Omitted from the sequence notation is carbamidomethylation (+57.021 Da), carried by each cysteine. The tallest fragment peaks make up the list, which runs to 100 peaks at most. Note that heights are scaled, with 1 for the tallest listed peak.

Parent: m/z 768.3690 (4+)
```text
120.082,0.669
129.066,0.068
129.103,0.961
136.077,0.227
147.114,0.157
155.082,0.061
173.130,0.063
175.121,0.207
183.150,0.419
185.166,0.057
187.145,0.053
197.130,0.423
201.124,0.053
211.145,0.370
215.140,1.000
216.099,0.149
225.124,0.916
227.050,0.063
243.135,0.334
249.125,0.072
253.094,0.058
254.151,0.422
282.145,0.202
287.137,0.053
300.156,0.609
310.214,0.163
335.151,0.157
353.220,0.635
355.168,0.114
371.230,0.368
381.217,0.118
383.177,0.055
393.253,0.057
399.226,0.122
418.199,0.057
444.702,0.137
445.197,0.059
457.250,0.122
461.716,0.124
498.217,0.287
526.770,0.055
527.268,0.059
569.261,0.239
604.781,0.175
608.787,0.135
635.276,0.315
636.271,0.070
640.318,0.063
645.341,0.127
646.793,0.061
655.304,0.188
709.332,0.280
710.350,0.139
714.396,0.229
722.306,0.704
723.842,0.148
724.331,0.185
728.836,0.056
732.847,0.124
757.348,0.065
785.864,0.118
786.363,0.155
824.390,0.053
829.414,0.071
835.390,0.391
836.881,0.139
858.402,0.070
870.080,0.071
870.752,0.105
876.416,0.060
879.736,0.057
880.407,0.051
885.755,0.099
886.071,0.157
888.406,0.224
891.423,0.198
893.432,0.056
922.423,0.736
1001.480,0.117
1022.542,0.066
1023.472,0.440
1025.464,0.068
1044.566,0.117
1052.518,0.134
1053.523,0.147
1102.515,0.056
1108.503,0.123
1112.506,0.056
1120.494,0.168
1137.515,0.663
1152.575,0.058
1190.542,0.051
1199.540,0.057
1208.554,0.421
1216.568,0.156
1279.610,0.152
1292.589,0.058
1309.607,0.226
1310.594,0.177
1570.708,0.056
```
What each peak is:
175.12  y1 +R
335.15  y2 +C
498.22  y3 +Y
635.28  y4 +H
722.31  y5 +S
835.39  y6 +L
418.20  y6++
922.42  y7 +S
461.72  y7++
1023.47  y8 +T
1137.52  y9 +N
569.26  y9++
1208.55  y10 +A
604.78  y10++
1309.61  y11 +T
655.30  y11++
728.84  y12++ +F
757.35  y13++ +G
1570.71  y14 +G
785.86  y14++
1108.50  y19++
891.42  y23+++
243.14  b2 +EL
300.16  b3 +G
399.23  b4 +V
1120.49  y9-NH3
1190.54  y10-H2O
646.79  y11-NH3++
225.12  b2-H2O
282.15  b3-H2O
381.22  b4-H2O
215.14  a2
371.23  a4
173.13  int SL-CO
183.15  int PI-CO
197.13  int VP
201.12  int SL
211.15  int PI
216.10  int NT
249.13  int FT
254.15  int GVP
287.14  int TAN
310.21  int VPI
457.25  int PIVM(ox)
120.08  F immonium
136.08  Y immonium
786.36  y14++ 13C
Peptide: ELGVPIVM(ox)H(ox)DYLTGGFTANTSLSHYCR
How sure: 60%
Not ruled out: ELGVP(ox)IVM(ox)HDYLTGGFTANTSLSHYCR (confidence 5%)
Neutral mass: 3069.447 Da

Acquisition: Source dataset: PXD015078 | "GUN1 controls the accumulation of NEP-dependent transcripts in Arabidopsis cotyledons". The sample was obtained from Arabidopsis thaliana. Experimental condition: strain: Col-0; genotype: wild type; material: seedlings (cotyledons); treatment: none (no lincomycin); time: 6 days after sowing; extract: soluble protein fraction. The proteins were cleaved with trypsin. The measurements were made on Q Exactive.